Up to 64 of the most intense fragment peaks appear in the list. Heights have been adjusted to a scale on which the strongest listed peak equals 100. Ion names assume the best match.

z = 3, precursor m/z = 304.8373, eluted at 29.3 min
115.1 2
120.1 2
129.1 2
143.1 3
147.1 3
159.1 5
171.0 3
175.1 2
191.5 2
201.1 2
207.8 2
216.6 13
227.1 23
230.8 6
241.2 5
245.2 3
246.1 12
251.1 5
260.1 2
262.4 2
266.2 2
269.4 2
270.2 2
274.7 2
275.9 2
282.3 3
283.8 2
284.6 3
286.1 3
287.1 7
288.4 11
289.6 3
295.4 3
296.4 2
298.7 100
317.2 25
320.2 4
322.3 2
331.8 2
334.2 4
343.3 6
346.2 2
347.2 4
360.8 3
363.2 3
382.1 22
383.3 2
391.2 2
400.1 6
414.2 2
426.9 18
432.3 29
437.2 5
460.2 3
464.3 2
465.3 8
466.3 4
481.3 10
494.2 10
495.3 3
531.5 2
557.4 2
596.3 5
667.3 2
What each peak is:
  129.1 y1-H2O
  147.1 y1
  216.6 y4²⁺
  246.1 y2
  251.1 b2
  298.7 b5²⁺
  317.2 y3
  331.8 y6²⁺
  334.2 b6²⁺
  382.1 b3
  432.3 y4
  481.3 b4
  596.3 b5
  667.3 b6
ID: IHMVDAVK
Confidence: confident, 99%
Molecular formula: C40H69N11O11S | Theoretical neutral mass: 911.4899 Da | Intensity explained: 53% | Bond coverage: 6 of 7 | Protein match: Lysine--tRNA ligase (lysS, P37477) | Position in protein: 323-330 | Species: Bacillus subtilis

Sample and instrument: The origin of the sample is Bacillus subtilis subsp. subtilis str. 168. Sample conditions: strain: 168 trp+; material: cells; extract: trypsin digest; method: LTQ Orbitrap Elite, CID. The enzyme used for digestion was trypsin. Peptide fragmentation: CID. Low-resolution MS/MS; allow 0.5 m/z on fragment masses.